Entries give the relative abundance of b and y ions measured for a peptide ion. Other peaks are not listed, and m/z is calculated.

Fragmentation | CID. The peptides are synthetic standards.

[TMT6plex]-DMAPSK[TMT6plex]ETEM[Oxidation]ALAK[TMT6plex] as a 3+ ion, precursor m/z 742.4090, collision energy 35
345.197, int 519 b1
376.276, int 395 y1
447.313, int 346 y2
476.238, int 198 b2
504.783, int 37 y7++
544.812, int 259 b6++
547.275, int 358 b3
560.397, int 284 y3
569.305, int 25 y8++
609.334, int 271 b7++
631.434, int 222 y4
644.328, int 49 b4
659.857, int 173 b8++
724.379, int 1000 b9++
731.360, int 210 b5
778.469, int 198 y5
791.450, int 74 y10++
797.896, int 198 b10++
833.415, int 284 b11++
839.976, int 457 y11++
875.495, int 235 y12++
889.957, int 210 b12++
907.512, int 74 y6
925.476, int 358 b13++
941.015, int 876 y13++
1008.560, int 86 y7
1088.617, int 12 b6
1137.602, int 25 y8
1217.660, int 25 b7
1447.750, int 12 b9

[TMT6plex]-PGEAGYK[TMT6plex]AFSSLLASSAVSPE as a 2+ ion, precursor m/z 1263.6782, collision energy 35
641.346, int 10 b5
777.422, int 70 b11++
804.409, int 20 b6
833.964, int 150 b12++
860.436, int 10 y9
890.506, int 150 b13++
926.024, int 290 b14++
943.509, int 10 y16++
969.540, int 250 b15++
972.020, int 20 y17++
1007.538, int 10 y18++
1013.057, int 160 b16++
1048.575, int 430 b17++
1060.552, int 20 y11
1072.060, int 10 y19++
1098.109, int 1000 b18++
1100.570, int 40 y20++
1141.625, int 1000 b19++
1147.584, int 20 y12
1161.667, int 80 b7
1190.152, int 60 b20++
1232.704, int 130 b8
1379.772, int 40 b9
1466.804, int 20 b10
1553.836, int 10 b11
1666.921, int 30 b12
1780.005, int 30 b13
1851.042, int 40 b14

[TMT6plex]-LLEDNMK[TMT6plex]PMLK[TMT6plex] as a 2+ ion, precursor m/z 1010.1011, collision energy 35
343.254, int 50 b1
376.276, int 1000 y1
456.338, int 300 b2
489.360, int 600 y2
585.381, int 60 b3
603.379, int 370 y6++
620.400, int 40 y3
660.401, int 30 y7++
700.408, int 100 b4
717.453, int 90 y4
765.925, int 110 b9++
782.436, int 940 y9++
814.451, int 90 b5
822.467, int 170 b10++
838.978, int 160 y10++
945.491, int 530 b6
1074.711, int 60 y5
1205.751, int 40 y6
1302.749, int 40 b7
1319.794, int 40 y7
1399.802, int 250 b8
1434.821, int 100 y8
1530.842, int 550 b9
1563.864, int 210 y9
1643.927, int 720 b10
1676.948, int 40 y10

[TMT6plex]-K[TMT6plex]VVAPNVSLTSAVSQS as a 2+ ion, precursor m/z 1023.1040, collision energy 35
587.428, int 179 b1
627.403, int 359 b8++
679.326, int 26 y7
683.945, int 282 b9++
686.497, int 154 b2
734.469, int 795 b10++
777.985, int 410 b11++
785.565, int 385 b3
813.503, int 1000 b12++
856.602, int 744 b4
863.037, int 1000 b13++
906.553, int 461 b14++
970.583, int 333 b15++
1067.698, int 103 b6
1166.766, int 282 b7
1189.606, int 179 y12
1253.798, int 128 b8
1260.643, int 77 y13
1366.882, int 231 b9
1467.930, int 154 b10
1554.962, int 77 b11
1625.999, int 77 b12
1725.068, int 51 b13

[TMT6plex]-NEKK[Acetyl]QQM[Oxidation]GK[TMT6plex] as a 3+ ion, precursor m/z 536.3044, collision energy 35
290.670, int 100 y3++
301.179, int 20 b3++
354.699, int 160 y4++
376.276, int 130 y1
386.232, int 270 b4++
418.729, int 120 y5++
433.297, int 1000 y2
450.261, int 510 b5++
473.256, int 30 b2
503.781, int 260 y6++
514.290, int 390 b6++
580.333, int 660 y3
587.808, int 290 b7++
601.351, int 240 b3
616.319, int 30 b8++
708.391, int 450 y4
771.456, int 270 b4
836.450, int 100 y5
899.515, int 220 b5
1027.573, int 10 b6

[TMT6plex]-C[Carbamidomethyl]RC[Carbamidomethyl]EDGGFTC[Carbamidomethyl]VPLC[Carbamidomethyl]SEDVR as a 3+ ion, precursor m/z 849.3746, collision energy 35
274.187, int 149 y2
418.191, int 15 b4++
439.705, int 30 y7++
475.705, int 194 b5++
488.232, int 30 y8++
532.726, int 30 b7++
546.302, int 30 b2
605.289, int 90 y5
606.260, int 90 b8++
617.781, int 15 y10++
656.784, int 75 b9++
706.333, int 30 b3
736.800, int 418 b10++
765.320, int 75 y6
770.350, int 75 y13++
786.334, int 388 b11++
798.861, int 30 y14++
834.860, int 45 b12++
835.375, int 45 b4
878.404, int 45 y7
891.402, int 45 b13++
950.402, int 90 b5
971.417, int 45 b14++
975.456, int 597 y8
1014.934, int 15 b15++
1064.445, int 45 b7
1074.525, int 45 y9
1079.455, int 45 b16++
1136.968, int 1000 b17++
1186.502, int 60 b18++
1211.514, int 30 b8
1234.555, int 30 y10
1539.693, int 15 y13
1571.660, int 60 b11
1596.714, int 60 y14

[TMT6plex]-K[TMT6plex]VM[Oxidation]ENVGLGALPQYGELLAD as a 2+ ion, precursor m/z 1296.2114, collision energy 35
587.428, int 60 b1
617.314, int 10 y6
686.497, int 40 b2
737.429, int 90 b10++
780.377, int 50 y7
793.971, int 200 b11++
833.532, int 30 b3
906.526, int 80 b13++
908.436, int 20 y8
962.575, int 60 b4
988.058, int 110 b14++
1005.489, int 470 y9
1016.569, int 130 b15++
1076.617, int 50 b5
1081.090, int 310 b16++
1118.573, int 80 y10
1137.632, int 420 b17++
1175.686, int 180 b6
1189.610, int 20 y11
1194.174, int 420 b18++
1229.693, int 210 b19++
1232.707, int 160 b7
1246.631, int 40 y12
1345.791, int 150 b8
1402.813, int 50 b9
1416.737, int 50 y14
1473.850, int 240 b10
1586.934, int 1000 b11
1629.848, int 10 y16
1812.045, int 50 b13
1975.109, int 20 b14

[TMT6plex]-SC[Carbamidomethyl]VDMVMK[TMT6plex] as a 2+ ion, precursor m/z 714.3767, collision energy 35
317.202, int 70 b1
376.276, int 240 y1
477.233, int 140 b2
507.316, int 300 y2
576.301, int 100 b3
606.385, int 140 y3
691.328, int 1000 b4
737.425, int 800 y4
822.369, int 220 b5
852.452, int 260 y5
921.437, int 290 b6
951.520, int 110 y6
1052.478, int 200 b7
1111.551, int 140 y7

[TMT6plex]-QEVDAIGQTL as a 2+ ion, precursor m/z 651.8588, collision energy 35
233.150, int 50 y2
358.229, int 10 b1
361.208, int 10 y3
418.230, int 70 y4
487.271, int 20 b2
531.314, int 90 y5
586.340, int 1000 b3
602.351, int 90 y6
701.367, int 80 b4
717.378, int 50 y7
772.404, int 90 b5
816.446, int 20 y8
885.488, int 270 b6
942.509, int 20 b7
945.489, int 20 y9
1070.568, int 120 b8

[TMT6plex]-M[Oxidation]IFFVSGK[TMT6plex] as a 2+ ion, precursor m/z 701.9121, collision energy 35
376.276, int 120 y1
377.206, int 350 b1
433.297, int 330 y2
457.271, int 10 y6++
490.290, int 300 b2
513.813, int 20 y7++
520.329, int 1000 y3
619.398, int 610 y4
637.358, int 470 b3
766.466, int 630 y5
784.427, int 300 b4
883.495, int 420 b5
913.534, int 720 y6
970.527, int 150 b6
1026.619, int 500 y7
1027.548, int 400 b7

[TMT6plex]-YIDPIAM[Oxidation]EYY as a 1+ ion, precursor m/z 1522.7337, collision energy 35
506.318, int 60 b2
621.222, int 1000 y4
718.397, int 40 b4
831.481, int 230 b5
902.396, int 410 y7
1017.423, int 20 y8
1049.554, int 100 b7
1130.507, int 10 y9
1178.596, int 220 b8
1341.660, int 360 b9

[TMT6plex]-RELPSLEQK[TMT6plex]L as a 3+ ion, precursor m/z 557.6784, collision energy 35
193.639, int 32 b1++
258.161, int 161 b2++
314.703, int 97 b3++
363.229, int 65 b4++
386.271, int 65 b1
406.745, int 194 b5++
463.287, int 194 b6++
489.360, int 484 y2
522.319, int 65 y7++
527.808, int 1000 b7++
591.838, int 355 b8++
617.418, int 548 y3
628.398, int 65 b3
746.461, int 322 y4
770.467, int 387 b9++
812.483, int 97 b5
859.545, int 32 y5
925.567, int 65 b6
946.577, int 32 y6
1043.630, int 65 y7
1054.609, int 97 b7
1156.714, int 65 y8

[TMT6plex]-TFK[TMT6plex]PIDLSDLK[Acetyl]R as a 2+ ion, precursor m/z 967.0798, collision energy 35
331.218, int 40 b1
345.224, int 40 y2
444.743, int 20 y7++
458.309, int 360 y3
478.286, int 30 b2
549.811, int 10 y9++
573.336, int 50 y4
580.858, int 100 b6++
637.400, int 10 b7++
660.367, int 80 y5
680.916, int 30 b8++
728.440, int 50 y10++
738.429, int 190 b9++
773.452, int 1000 y6
794.971, int 70 b10++
801.974, int 160 y11++
835.544, int 480 b3
880.024, int 210 b11++
888.479, int 450 y7
932.597, int 90 b4
1001.563, int 50 y8
1045.681, int 80 b5
1098.615, int 420 y9
1160.708, int 850 b6
1273.792, int 50 b7
1360.824, int 30 b8
1455.873, int 40 y10
1475.851, int 330 b9
1588.935, int 40 b10
1602.942, int 60 y11
1759.041, int 100 b11